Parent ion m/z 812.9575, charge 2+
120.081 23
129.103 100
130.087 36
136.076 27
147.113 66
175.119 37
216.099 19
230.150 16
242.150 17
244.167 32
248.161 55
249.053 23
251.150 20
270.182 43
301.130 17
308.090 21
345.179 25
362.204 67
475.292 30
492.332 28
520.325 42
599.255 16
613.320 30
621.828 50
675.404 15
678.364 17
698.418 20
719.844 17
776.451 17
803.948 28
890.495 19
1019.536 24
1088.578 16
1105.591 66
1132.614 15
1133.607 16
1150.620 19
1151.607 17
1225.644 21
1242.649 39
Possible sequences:
  VGLLHSQNTSLINTK [50%]
  VGLLHSQNTSLLNTK [50%]
The I/L forms fit the peaks equally well.
Precursor neutral mass: 1623.900 Da
Fragment ions for the leading candidate: 147.113 -> y1 +K, 248.161 -> y2 +T, 362.204 -> y3 +N, 475.292 -> y4 +I, 675.404 -> y6 +SL, 776.451 -> y7 +T, 890.495 -> y8 +N, 1105.591 -> y10 +SQ, 1242.649 -> y11 +H, 621.828 -> y11++, 678.364 -> y12++ +L, 270.182 -> b3 +VGL, 520.325 -> b5 +LH, 1150.620 -> b11, 130.087 -> y1-NH3, 230.150 -> y2-H2O, 345.179 -> y3-NH3, 613.320 -> y11-NH3++, 1019.536 -> b10-H2O, 1132.614 -> b11-H2O, 1133.607 -> b11-NH3, 129.103 -> a2, 492.332 -> a5, 803.948 -> prec-H2O++, 216.099 -> SQ internal, 251.150 -> LH internal

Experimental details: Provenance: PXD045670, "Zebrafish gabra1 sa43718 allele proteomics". The sample comes from Danio rerio. Digest: trypsin. Instrument = Q Exactive.